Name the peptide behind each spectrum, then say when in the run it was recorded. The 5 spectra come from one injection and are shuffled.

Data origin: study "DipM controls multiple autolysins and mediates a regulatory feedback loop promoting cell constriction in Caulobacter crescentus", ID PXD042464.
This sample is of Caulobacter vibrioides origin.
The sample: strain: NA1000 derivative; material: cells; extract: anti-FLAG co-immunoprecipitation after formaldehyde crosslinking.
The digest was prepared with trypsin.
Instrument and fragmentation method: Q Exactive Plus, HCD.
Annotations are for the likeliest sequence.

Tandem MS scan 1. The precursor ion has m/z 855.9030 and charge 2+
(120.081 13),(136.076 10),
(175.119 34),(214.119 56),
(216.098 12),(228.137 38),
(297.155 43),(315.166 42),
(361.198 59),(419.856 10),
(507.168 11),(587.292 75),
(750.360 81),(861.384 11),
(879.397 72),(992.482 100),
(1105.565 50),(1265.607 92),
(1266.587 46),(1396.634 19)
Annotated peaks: y1 175.119, y2 361.198, y4 587.292, y5 750.360, y6 879.397, y7 992.482, y8 1105.565, y9 1265.607, y10 1396.634, b2 214.119, b3 315.166, y6-H2O 861.384, b3-H2O 297.155, int(NT) 216.098, int(NTMC(cam)) 507.168, Imm-Y 136.076
Ranking:
1) VNTMC(cam)LIEYPEWR (confident, 99%)
Elution time: 56.2 minutes

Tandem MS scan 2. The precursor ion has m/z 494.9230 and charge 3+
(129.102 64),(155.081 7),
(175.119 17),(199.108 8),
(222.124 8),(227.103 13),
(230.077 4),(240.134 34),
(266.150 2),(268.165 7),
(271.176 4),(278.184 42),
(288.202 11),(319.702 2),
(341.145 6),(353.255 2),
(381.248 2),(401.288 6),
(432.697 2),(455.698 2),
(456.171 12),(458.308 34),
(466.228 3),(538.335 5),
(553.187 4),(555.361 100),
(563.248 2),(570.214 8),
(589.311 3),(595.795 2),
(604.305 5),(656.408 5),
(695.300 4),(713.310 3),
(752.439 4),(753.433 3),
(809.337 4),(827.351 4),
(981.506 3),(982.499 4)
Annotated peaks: y1 175.119, y2 288.202, y3 401.288, y4 458.308, y5 555.361, y5^2+ 278.184, y6 656.408, b6 713.310, b7 827.351, y2-NH3 271.176, y5-NH3 538.335, y6-H2O^2+ 319.702, y7-H2O 752.439, y9-H2O 981.506, y9-NH3 982.499, y11-H2O^2+ 604.305, b2-H2O 240.134, b4-H2O 466.228, b6-H2O 695.300, b7-H2O 809.337, b8-H2O^2+ 455.698, int(PG) 155.081, int(TP) 199.108, int(PE) 227.103, int(ND) 230.077, int(PGI) 268.165, int(PEN) 341.145, int(PGIL) 381.248, int(PEND) 456.171, int(PENDN) 570.214
Ranking:
1) EKPENDNTPGILR (confident, 99%)
Elution time: 19.1 minutes

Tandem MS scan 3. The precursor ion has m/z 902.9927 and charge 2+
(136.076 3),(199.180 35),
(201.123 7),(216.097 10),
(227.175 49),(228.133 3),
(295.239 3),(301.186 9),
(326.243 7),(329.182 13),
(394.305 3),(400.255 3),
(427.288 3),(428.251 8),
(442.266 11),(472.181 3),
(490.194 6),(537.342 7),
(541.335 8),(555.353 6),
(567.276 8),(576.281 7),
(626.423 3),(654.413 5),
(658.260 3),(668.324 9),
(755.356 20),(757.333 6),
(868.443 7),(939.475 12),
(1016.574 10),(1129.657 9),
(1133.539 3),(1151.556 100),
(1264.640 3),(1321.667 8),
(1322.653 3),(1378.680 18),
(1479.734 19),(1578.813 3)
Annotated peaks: y5 567.276, y6 668.324, y7 755.356, y8 868.443, y9 939.475, y11 1151.556, y11^2+ 576.281, y12 1264.640, y13 1321.667, y14 1378.680, y15 1479.734, y16 1578.813, b2 227.175, b3 326.243, b4 427.288, b6 541.335, b7 654.413, y11-H2O 1133.539, a2 199.180, a7 626.423, int(VT) 201.123, int(TGG) 216.097, int(GGL) 228.133, int(TGGL) 329.182
Ranking:
1) LLVTGGLPDALSTGDTFK (confident, 99%)
Elution time: 58.2 minutes

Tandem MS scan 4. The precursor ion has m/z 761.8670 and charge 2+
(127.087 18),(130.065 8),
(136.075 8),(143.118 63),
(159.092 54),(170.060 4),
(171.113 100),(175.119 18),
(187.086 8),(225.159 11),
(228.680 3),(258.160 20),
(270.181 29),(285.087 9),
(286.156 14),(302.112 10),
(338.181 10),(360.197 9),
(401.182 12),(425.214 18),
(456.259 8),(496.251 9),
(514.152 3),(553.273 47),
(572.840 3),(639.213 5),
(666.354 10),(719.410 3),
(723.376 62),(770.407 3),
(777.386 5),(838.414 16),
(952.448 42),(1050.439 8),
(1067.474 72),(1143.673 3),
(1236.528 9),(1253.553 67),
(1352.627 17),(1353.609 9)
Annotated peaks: y1 175.119, y2 338.181, y3 425.214, y4 496.251, y5 553.273, y6 666.354, y7 723.376, y9 952.448, y10 1067.474, y11 1253.553, y12 1352.627, b2 171.113, b3 270.181, b4 456.259, y10-NH3 1050.439, y11-NH3 1236.528, a2 143.118, int(VW-CO) 258.160, int(VW) 286.156, int(WD) 302.112, int(VWD) 401.182, Imm-Y 136.075, Imm-W 159.092
Ranking:
1) AVVWDNDGLGASYR (confident, 99%)
Elution time: 39.2 minutes

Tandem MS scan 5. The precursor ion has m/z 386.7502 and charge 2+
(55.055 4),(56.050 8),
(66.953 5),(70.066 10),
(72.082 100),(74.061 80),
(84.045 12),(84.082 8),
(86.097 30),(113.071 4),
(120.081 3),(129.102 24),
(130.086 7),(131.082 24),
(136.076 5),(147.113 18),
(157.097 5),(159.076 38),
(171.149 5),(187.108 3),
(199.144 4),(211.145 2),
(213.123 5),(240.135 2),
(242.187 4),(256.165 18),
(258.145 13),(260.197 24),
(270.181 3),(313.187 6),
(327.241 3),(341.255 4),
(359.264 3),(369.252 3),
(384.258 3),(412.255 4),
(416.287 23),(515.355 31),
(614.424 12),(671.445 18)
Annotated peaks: y1 147.113, y2 260.197, y3 359.264, y4 416.287, y5 515.355, y6 614.424, y7 671.445, b2 159.076, b3 258.145, y1-H2O 129.102, y1-NH3 130.086, y2-H2O 242.187, y3-H2O 341.255, b3-H2O 240.135, a1 74.061, a2 131.082, int(GV) 157.097, int(VV-CO) 171.149, int(VV) 199.144, int(GVV) 256.165, int(GVL) 270.181, int(GVVG) 313.187, int(VGVL) 369.252, Imm-V 72.082, Imm-K-NH3 84.082, Imm-L/I 86.097
Ranking:
1) TGVVGVLK (confident, 99%)
Elution time: 26.0 minutes